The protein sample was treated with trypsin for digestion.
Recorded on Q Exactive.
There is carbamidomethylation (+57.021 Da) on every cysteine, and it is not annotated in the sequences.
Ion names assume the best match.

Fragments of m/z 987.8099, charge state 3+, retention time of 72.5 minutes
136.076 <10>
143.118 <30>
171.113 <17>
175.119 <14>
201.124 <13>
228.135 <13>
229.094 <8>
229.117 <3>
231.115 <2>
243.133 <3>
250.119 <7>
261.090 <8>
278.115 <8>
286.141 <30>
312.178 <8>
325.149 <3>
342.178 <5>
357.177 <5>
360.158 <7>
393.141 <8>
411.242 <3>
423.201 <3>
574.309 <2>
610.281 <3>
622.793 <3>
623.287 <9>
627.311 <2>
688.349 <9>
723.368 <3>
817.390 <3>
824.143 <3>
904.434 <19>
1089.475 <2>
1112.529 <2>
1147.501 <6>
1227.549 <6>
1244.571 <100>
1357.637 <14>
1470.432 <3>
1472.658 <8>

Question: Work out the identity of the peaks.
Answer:
| m/z | ion |
|---|---|
| 175.119 | y1 |
| 312.178 | y2 |
| 411.242 | y3 |
| 574.309 | y4 |
| 688.349 | y5 |
| 817.390 | y6 |
| 904.434 | y7 |
| 1147.501 | y9 |
| 1244.571 | y10 |
| 622.793 | y10(2+) |
| 1357.637 | y11 |
| 1472.658 | y12 |
| 171.113 | b2 |
| 286.141 | b3 |
| 627.311 | b6 |
| 1227.549 | y10-NH3 |
| 610.281 | b6-NH3 |
| 723.368 | b7-NH3 |
| 143.118 | a2 |
| 201.124 | ID-CO internal |
| 228.135 | IN internal |
| 229.094 | NN internal |
| 229.117 | ID internal |
| 231.115 | MV internal |
| 243.133 | LE internal |
| 250.119 | NY-CO internal |
| 261.090 | EM internal |
| 278.115 | NY internal |
| 342.178 | INN internal |
| 357.177 | NLE internal |
| 360.158 | EMV internal |
| 393.141 | NYD internal |
| 136.076 | immonium Y |

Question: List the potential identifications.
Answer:
* GIDINNLEMVINYDLPNESENYVHR, 99%

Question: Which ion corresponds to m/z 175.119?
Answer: m/z 175.119 is labelled y1, which refers to the last residue (R), charge 1+.

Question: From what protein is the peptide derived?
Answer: ATP-dependent RNA helicase RhlB (Modular protein) (FUT82_12175, A0A0B7GRH9, Treponema phagedenis), residues 306 to 330.